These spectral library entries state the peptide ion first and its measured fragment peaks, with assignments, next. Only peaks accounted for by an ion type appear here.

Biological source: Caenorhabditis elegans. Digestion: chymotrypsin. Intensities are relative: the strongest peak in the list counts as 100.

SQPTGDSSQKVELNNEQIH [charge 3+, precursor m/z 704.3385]
	mz[156.077]=100 y1
	mz[171.113]=23 internal PT-CO
	mz[188.103]=8 a2
	mz[198.088]=7 b2-H2O
	mz[199.072]=17 b2-NH3
	mz[199.108]=15 internal PT
	mz[216.098]=83 b2
	mz[251.151]=6 y2-H2O
	mz[269.162]=35 y2
	mz[358.136]=8 internal NNE
	mz[371.157]=27 internal PTGD
	mz[379.210]=7 y3-H2O
	mz[397.221]=11 y3
	mz[458.191]=8 internal PTGDS
	mz[486.196]=8 internal NNEQ
	mz[526.264]=8 y4
	mz[640.307]=13 y5
	mz[655.270]=10 b7-H2O
	mz[673.281]=16 b7
	mz[754.350]=24 y6
	mz[867.434]=24 y7
	mz[978.464]=9 b18++
	mz[996.477]=38 y8
	mz[1078.522]=6 y9-NH3
	mz[1095.545]=32 y9
	mz[1223.641]=21 y10
	mz[1525.766]=8 y13
	mz[1697.817]=19 y15
	mz[1798.863]=19 y16
	mz[1878.895]=10 y17-NH3
	mz[1895.915]=38 y17
Confidence: 99%